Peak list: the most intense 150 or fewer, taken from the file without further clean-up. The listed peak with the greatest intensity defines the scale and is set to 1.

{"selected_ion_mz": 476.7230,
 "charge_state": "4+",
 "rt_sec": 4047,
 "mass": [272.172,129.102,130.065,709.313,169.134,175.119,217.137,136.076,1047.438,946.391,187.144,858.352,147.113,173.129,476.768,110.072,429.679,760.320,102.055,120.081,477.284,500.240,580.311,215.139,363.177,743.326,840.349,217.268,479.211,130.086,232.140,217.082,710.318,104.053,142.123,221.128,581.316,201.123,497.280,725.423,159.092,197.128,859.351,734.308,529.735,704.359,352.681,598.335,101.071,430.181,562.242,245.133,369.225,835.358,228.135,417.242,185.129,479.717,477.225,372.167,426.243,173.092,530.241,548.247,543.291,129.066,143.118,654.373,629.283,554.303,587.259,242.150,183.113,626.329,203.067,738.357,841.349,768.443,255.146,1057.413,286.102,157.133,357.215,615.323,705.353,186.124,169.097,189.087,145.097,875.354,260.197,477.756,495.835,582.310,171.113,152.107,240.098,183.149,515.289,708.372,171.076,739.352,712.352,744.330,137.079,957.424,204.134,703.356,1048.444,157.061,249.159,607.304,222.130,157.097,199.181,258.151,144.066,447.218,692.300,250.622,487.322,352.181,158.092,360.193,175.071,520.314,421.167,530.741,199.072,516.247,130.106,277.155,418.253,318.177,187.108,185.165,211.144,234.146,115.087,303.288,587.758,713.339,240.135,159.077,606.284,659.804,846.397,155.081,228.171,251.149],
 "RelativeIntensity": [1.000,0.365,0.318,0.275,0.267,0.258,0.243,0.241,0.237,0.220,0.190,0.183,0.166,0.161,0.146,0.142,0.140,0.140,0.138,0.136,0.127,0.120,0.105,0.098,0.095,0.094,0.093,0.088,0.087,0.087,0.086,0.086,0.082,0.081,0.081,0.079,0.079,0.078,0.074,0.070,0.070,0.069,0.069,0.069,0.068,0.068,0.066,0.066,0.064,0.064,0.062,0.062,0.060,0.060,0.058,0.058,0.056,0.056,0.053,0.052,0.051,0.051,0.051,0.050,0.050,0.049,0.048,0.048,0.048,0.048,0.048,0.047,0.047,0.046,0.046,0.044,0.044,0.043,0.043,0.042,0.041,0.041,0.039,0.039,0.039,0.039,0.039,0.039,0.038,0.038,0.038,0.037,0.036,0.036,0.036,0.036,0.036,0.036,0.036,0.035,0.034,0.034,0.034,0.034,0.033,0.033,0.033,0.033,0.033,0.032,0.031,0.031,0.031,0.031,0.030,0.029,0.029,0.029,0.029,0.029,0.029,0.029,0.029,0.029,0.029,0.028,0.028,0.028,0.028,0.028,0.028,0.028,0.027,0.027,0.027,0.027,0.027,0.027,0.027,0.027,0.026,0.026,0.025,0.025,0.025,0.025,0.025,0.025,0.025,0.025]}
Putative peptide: KVEWTSDTVDNEHMGR
Confidence: 99%
Also possible: nothing close
Modified residues: none
Elemental formula: C79H122N24O29S
Calculated mass: 1902.8530 Da
Bond coverage: 13 of 15
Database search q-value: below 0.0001
Protein: E3 ubiquitin-protein ligase PPP1R11 (PPP1R11, O60927)
Residues: 40-55
Residues the ladder does not order: K1-V2, T5-S6
Assigned peaks:
175.119	y1+
232.140	y2+
363.177	y3+
500.240	y4+
250.622	y4++
629.283	y5+
743.326	y6+
372.167	y6++
858.352	y7+
429.679	y7++
957.424	y8+
479.211	y8++
529.735	y9++
587.259	y10++
228.171	b2+
357.215	b3+
543.291	b4+
846.397	b7+
158.092	y1-NH3+
840.349	y7-H2O+
421.167	y7-NH3++
211.144	b2-NH3+
626.329	b5-H2O+
102.055	imm(E)
104.053	imm(M)
110.072	imm(H)
159.092	imm(W)
430.181	y7++ 13C
479.717	y8++ 13C
530.241	y9++ 13C
530.741	y9++ 13C2
587.758	y10++ 13C
744.330	y6+ 13C
841.349	y7-H2O+ 13C
859.351	y7+ 13C

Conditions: Sample: Homo sapiens. Recorded for this sample: material: brain tissue; clinical group: idiopathic Parkinson's disease. Enzyme: trypsin. The spectra come from Q Exactive HF, and fragmentation was by HCD.